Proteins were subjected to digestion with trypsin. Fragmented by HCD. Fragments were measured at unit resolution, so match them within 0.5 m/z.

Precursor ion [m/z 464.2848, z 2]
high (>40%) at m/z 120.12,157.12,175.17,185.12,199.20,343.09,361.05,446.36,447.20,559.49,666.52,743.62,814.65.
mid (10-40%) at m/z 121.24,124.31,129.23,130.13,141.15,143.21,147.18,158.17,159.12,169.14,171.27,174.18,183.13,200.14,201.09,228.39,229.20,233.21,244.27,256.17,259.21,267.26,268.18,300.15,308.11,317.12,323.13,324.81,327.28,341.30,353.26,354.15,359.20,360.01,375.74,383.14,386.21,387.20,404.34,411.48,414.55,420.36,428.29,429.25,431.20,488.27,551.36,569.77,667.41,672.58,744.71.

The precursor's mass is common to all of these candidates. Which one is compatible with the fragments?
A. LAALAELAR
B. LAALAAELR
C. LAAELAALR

Choose A, LAALAELAR. Series b and y, matched ions: 11 for A, 9 for B and 8 for C.

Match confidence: very high, 99%
Fragment ions: 185.12 b2, 559.49 y5, 814.65 y8, 157.12 a2 or y1-18, 743.62 y7, 175.17 y1, 672.58 y6, 359.20 y3, 256.17 b3, 228.39 a3 or y2-18, 551.36 b6-18, 341.30 y3-18 or a4, 488.27 y4, 744.71 y7 M+1